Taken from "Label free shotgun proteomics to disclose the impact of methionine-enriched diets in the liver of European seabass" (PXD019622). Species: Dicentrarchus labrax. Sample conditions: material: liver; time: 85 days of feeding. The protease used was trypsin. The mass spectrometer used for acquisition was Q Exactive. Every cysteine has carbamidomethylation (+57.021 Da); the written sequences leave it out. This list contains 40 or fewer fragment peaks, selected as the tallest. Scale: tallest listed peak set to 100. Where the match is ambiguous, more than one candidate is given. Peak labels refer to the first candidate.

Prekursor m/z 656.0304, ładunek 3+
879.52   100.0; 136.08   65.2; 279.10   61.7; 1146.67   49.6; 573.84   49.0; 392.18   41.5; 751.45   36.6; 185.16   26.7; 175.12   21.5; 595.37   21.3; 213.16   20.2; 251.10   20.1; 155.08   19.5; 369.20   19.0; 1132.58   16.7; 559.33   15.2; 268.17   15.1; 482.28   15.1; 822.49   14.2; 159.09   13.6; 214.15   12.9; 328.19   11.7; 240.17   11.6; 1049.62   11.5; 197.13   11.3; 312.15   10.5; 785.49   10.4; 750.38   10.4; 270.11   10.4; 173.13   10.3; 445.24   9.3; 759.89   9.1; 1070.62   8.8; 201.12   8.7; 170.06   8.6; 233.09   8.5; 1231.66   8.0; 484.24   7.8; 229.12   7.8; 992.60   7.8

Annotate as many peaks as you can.
879.52 → y9
136.08 → Imm-Y
279.10 → b2
1146.67 → y12
573.84 → y12++
392.18 → b3
751.45 → y7
185.16 → internal-LV-CO
175.12 → y1
595.37 → y5
213.16 → internal-LV
251.10 → a2
155.08 → internal-PG
369.20 → y3
268.17 → internal-PGI
482.28 → y4
822.49 → y8
328.19 → internal-DLV
1049.62 → y11
270.11 → internal-DPG
201.12 → internal-DL-CO
229.12 → internal-DL
992.60 → y10

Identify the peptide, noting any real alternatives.
YDLVLTDPGIGAGVLLGHR (0.99)

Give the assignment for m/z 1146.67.
You are looking at y12 at m/z 1146.67, which corresponds to the last 12 residues (PGIGAGVLLGHR), charge 1+.